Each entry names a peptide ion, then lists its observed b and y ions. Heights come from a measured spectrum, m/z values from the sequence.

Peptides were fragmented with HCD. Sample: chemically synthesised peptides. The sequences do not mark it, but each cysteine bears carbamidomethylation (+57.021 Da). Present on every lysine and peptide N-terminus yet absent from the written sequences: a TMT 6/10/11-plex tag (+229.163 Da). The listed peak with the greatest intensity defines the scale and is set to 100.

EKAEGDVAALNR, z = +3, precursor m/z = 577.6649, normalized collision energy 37
175.119:48 "y1";
289.162:5 "y2";
358.739:9 "b2^2";
359.213:10 "b1";
394.258:7 "b3^2";
402.246:4 "y3";
458.779:20 "b4^2";
473.283:8 "y4";
487.290:5 "b5^2";
544.320:14 "y5";
544.803:100 "b6^2";
594.337:33 "b7^2";
629.856:54 "b8^2";
643.389:39 "y6";
665.374:45 "b9^2";
686.891:10 "y11^2";
721.916:5 "b10^2";
758.416:3 "y7";
778.938:13 "b11^2";
815.437:11 "y8";
944.480:4 "y9";
1015.517:5 "y10";
1088.599:2 "b6";
1329.741:1 "b9"

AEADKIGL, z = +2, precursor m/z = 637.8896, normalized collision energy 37
301.207:30 "b1";
302.207:2 "y3";
430.250:37 "b2";
487.290:55 "b5^2";
487.790:22 "y7^2";
501.287:12 "b3";
543.832:44 "b6^2";
572.342:39 "b7^2";
616.314:100 "b4";
659.465:72 "y4";
774.492:13 "y5";
845.529:21 "y6";
974.572:20 "y7"

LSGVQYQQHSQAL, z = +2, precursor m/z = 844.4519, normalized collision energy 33
331.198:7 "y3";
343.254:30 "b1";
430.286:13 "b2";
487.308:12 "b3";
555.289:41 "y5";
586.376:37 "b4";
635.841:91 "b9^2";
679.357:94 "b10^2";
714.435:94 "b5";
743.386:100 "b11^2";
778.905:85 "b12^2";
877.498:60 "b6";
1005.557:67 "b7";
1133.615:94 "b8";
1270.674:10 "b9";
1345.650:9 "y12"

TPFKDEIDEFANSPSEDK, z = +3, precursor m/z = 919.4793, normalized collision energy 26
331.218:35 "b1";
376.276:48 "y1";
402.719:14 "y5^2";
446.235:7 "y6^2";
491.303:12 "y2";
524.316:44 "b5^2";
588.837:23 "b6^2";
645.379:16 "b7^2";
702.892:100 "b8^2";
707.377:6 "y4";
767.414:41 "b9^2";
804.430:91 "y5";
840.948:44 "b10^2";
876.466:65 "b11^2";
891.462:40 "y6";
933.488:64 "b12^2";
977.004:86 "b13^2";
1005.505:28 "y7";
1076.542:17 "y8";
1133.568:8 "b16^2";
1191.081:15 "b17^2";
1213.610:21 "y17^2";
1223.611:8 "y9";
1352.653:10 "y10"

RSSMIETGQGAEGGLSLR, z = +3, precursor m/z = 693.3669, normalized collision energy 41
175.119:76 "y1";
193.639:6 "b1^2";
237.155:4 "b2^2";
280.671:18 "b3^2";
288.203:11 "y2";
346.192:30 "b4^2";
375.235:20 "y3";
386.271:10 "b1";
402.734:27 "b5^2";
467.255:66 "b6^2";
488.319:8 "y4";
517.779:21 "b7^2";
545.341:16 "y5";
546.289:18 "b8^2";
560.335:10 "b3";
602.362:100 "y6";
610.319:32 "b9^2";
638.829:34 "b10^2";
674.348:74 "b11^2";
691.376:39 "b4";
731.405:47 "y7";
738.869:7 "b12^2";
767.380:8 "b13^2";
795.891:9 "b14^2";
802.442:29 "y8";
804.460:18 "b5";
859.463:90 "y9";
933.503:31 "b6";
987.522:14 "y10";
1034.550:7 "b7";
1044.543:30 "y11";
1091.572:17 "b8";
1145.591:18 "y12";
1219.630:3 "b9";
1274.634:7 "y13";
1387.718:2 "y14"

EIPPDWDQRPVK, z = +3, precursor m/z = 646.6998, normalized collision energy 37
286.702:5 "y3^2";
359.213:50 "b1";
364.753:2 "y4^2";
376.276:24 "y1";
428.782:100 "y5^2";
472.297:52 "b2";
475.344:5 "y2";
569.350:4 "b3";
572.397:41 "y3";
579.335:44 "y7^2";
636.849:2 "y8^2";
683.851:4 "b9^2";
685.375:8 "y9^2";
733.901:48 "y10^2";
781.429:27 "b5";
781.912:2 "b11^2";
790.443:5 "y11^2";
856.557:5 "y5";
967.509:2 "b6";
1082.536:13 "b7";
1157.663:2 "y7";
1369.743:4 "y9";
1466.795:4 "y10"

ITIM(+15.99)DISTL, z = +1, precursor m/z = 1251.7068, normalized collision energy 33
233.150:2 "y2";
343.254:82 "b1";
444.302:98 "b2";
557.386:93 "b3";
704.421:18 "b4";
819.448:100 "b5";
932.532:41 "b6";
1019.564:27 "b7";
1120.612:11 "b8"

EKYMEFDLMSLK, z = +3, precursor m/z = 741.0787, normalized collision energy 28
354.220:1 "y4^2";
358.739:2 "b2^2";
359.213:2 "b1";
376.276:22 "y1";
440.271:5 "b3^2";
489.360:15 "y2";
505.791:11 "b4^2";
570.312:25 "b5^2";
576.392:37 "y3";
643.846:14 "b6^2";
701.360:100 "b7^2";
707.432:25 "y4";
757.902:56 "b8^2";
820.516:20 "y5";
823.422:27 "b9^2";
866.938:12 "b10^2";
923.480:3 "b11^2";
932.012:2 "y11^2";
935.543:5 "y6";
1082.612:4 "y7";
1211.654:1 "y8"

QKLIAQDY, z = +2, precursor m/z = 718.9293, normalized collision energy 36
182.081:11 "y1";
297.108:6 "y2";
425.167:2 "y3";
471.331:100 "b4^2";
496.204:1 "y4";
506.850:60 "b5^2";
570.879:42 "b6^2";
628.392:96 "b7^2";
715.487:18 "b2";
828.571:25 "b3";
941.655:15 "b4";
1012.692:12 "b5";
1079.630:8 "y7";
1140.750:2 "b6"

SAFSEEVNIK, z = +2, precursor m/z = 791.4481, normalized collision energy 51
317.202:100 "b1";
376.276:24 "y1";
388.239:74 "b2";
489.360:7 "y2";
535.308:43 "b3";
603.403:2 "y3";
622.340:32 "b4";
751.382:29 "b5";
880.425:15 "b6"

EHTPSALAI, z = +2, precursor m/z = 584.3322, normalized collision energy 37
132.102:12 "y1";
203.139:19 "y2";
347.690:5 "b4^2";
359.213:7 "b1";
391.206:91 "b5^2";
426.724:100 "b6^2";
483.266:17 "b7^2";
496.272:25 "b2";
518.785:4 "b8^2";
597.319:63 "b3";
781.404:6 "b5";
852.441:23 "b6";
965.525:5 "b7";
1036.562:1 "b8"

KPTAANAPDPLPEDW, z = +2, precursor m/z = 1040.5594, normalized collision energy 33
205.097:9 "y1";
320.124:25 "y2";
449.167:4 "y3";
546.219:100 "y4";
556.845:50 "b7^2";
587.428:45 "b1";
605.371:3 "b8^2";
659.304:3 "y5";
662.885:79 "b9^2";
711.411:10 "b10^2";
756.356:8 "y6";
767.953:17 "b11^2";
785.529:2 "b3";
856.566:5 "b4";
881.001:1 "b13^2";
927.603:5 "b5";
938.514:4 "b14^2";
968.436:4 "y8";
1039.473:1 "y9";
1041.646:13 "b6";
1112.683:22 "b7";
1324.763:15 "b9";
1534.899:4 "b11"

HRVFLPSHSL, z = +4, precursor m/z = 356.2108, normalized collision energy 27
110.071:12 "imm(H)";
132.102:1 "y1";
175.115:1 "b2^3";
208.138:1 "b3^3";
219.134:1 "y2";
257.161:4 "b4^3";
262.169:23 "b2^2";
270.642:9 "y5^2";
311.703:22 "b3^2";
356.193:8 "y3";
385.237:100 "b4^2";
430.914:1 "b9^3";
441.779:19 "b5^2";
443.225:9 "y4";
533.822:3 "b7^2";
540.278:22 "y5";
769.467:2 "b4"

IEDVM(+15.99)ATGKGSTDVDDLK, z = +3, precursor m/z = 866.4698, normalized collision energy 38
343.254:37 "b1";
376.276:39 "y1";
472.297:24 "b2";
489.360:100 "y2";
587.324:90 "b3";
604.387:45 "y3";
686.392:26 "b4";
710.400:4 "b9^2";
719.414:14 "y4";
768.438:7 "y10^2";
782.426:3 "b11^2";
796.948:21 "y11^2";
818.482:31 "y5";
833.428:6 "b5";
847.472:12 "y12^2";
882.991:18 "y13^2";
890.464:8 "b13^2";
904.465:2 "b6";
933.509:11 "y6";
956.509:4 "y14^2";
1006.043:3 "y15^2";
1034.557:6 "y7";
1055.025:7 "b16^2";
1121.589:5 "y8";
1178.610:12 "y9"